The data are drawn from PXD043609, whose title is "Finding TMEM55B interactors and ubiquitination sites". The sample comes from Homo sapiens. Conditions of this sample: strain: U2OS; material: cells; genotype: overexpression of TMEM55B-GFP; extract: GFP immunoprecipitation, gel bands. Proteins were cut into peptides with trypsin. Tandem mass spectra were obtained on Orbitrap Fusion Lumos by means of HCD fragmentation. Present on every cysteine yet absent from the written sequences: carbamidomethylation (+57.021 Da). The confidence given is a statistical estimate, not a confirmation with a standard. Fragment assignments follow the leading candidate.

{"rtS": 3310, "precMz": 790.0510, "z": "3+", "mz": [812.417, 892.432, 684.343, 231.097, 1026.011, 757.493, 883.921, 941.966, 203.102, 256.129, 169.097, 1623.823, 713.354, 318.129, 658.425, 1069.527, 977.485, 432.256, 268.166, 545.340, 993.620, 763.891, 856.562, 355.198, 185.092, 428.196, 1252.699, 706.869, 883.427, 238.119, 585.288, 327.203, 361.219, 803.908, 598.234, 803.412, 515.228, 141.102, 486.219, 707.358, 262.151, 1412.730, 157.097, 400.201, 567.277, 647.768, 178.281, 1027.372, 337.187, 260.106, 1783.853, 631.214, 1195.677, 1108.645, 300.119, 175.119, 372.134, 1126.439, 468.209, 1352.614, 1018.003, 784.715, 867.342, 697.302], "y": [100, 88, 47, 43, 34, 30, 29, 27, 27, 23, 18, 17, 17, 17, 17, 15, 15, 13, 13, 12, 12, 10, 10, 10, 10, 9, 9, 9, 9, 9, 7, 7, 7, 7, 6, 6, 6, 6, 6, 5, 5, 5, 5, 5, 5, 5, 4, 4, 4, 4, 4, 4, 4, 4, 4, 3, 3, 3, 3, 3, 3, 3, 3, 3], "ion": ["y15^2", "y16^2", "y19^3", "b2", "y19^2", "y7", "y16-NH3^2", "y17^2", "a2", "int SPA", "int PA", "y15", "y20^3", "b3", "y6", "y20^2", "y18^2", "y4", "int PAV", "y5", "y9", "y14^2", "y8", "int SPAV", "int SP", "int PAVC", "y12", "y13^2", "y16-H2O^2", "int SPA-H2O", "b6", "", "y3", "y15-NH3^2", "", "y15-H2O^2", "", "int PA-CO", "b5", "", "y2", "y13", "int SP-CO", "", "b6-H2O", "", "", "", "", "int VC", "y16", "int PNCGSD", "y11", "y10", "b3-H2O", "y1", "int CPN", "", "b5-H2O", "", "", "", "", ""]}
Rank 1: TESPAVCPNCGSDHVVLLAVSR [0.99]
Modified residues: only the fixed ones; Elemental formula: C98H162N30O34S2; Theoretical neutral mass: 2367.1311 Da; Cleavages seen: 20 of 21; Source protein: Serine/threonine-protein kinase 11-interacting protein (STK11IP, Q8N1F8); Protein positions: 701-722; Taxon: Homo sapiens; Neutral mass: 2367.131 Da; Stretches of unproven order: T1-E2